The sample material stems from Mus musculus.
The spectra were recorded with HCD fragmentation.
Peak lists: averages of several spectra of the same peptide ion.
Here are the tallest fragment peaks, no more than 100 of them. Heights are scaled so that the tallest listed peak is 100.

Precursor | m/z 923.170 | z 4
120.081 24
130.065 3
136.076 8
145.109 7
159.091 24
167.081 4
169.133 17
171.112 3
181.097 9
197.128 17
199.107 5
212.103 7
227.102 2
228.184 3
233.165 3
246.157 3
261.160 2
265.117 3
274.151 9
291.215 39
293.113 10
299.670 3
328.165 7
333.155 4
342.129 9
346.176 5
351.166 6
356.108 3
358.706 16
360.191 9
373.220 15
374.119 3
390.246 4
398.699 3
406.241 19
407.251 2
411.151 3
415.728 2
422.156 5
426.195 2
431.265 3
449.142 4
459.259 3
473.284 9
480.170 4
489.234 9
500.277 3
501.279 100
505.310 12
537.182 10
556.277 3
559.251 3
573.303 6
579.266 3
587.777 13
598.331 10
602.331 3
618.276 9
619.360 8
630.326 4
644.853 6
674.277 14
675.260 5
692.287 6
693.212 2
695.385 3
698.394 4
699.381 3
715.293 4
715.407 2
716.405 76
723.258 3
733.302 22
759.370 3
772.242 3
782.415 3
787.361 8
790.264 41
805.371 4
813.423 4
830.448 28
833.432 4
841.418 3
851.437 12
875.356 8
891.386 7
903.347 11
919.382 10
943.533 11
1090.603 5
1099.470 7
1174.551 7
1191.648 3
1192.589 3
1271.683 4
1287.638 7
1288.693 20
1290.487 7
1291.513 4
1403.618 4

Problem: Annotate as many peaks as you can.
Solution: y1 = 291.215 | y2 = 406.241 | y3 = 505.310 | y5 = 716.405 | y5^2 = 358.706 | y6 = 830.448 | y6^2 = 415.728 | y7 = 943.533 | y8 = 1090.603 | y9 = 1191.648 | y10 = 1288.693 | y10^2 = 644.853 | b1 = 274.151 | b2 = 373.220 | b3 = 501.279 | b4 = 598.331 | b5 = 695.385 | b6 = 782.415 | b11 = 1403.618 | y4-NH3 = 602.331 | y5-H2O = 698.394 | y5-NH3 = 699.381 | y6-NH3 = 813.423 | y10-NH3 = 1271.683 | b7-H3PO4 = 851.437 | a1 = 246.157 | a3 = 473.284 | int(PV-CO) = 169.133 | int(PT-CO) = 171.112 | int(PT-H2O) = 181.097 | int(PV) = 197.128 | int(PT) = 199.107 | int(NP) = 212.103 | int(PE) = 227.102 | int(FL-CO) = 233.165 | int(FL) = 261.160 | int(PTF-H2O) = 328.165 | int(PED) = 342.129 | int(PTF) = 346.176 | int(EED-H2O) = 356.108 | int(EED) = 374.119 | int(PNVD) = 426.195 | int(PPSS[Phospho]) = 449.142 | int(PTFL) = 459.259 | int(PTFLN) = 573.303 | int(PSS[Phospho]PED) = 693.212 | imm. F = 120.081 | imm. Y = 136.076 | imm. W = 159.091 | tag ion = 145.109 | y2 M+1 = 407.251

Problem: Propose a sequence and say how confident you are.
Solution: [iTRAQ4plex]-EVQPPSS[Phospho]PEDIPVY[Phospho]EEDWPTFLNPNVDK[iTRAQ4plex]
P(correct): 95%

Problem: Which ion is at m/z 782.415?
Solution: It is b6 at m/z 782.415: the first 6 residues (EVQPPS), charge 1+.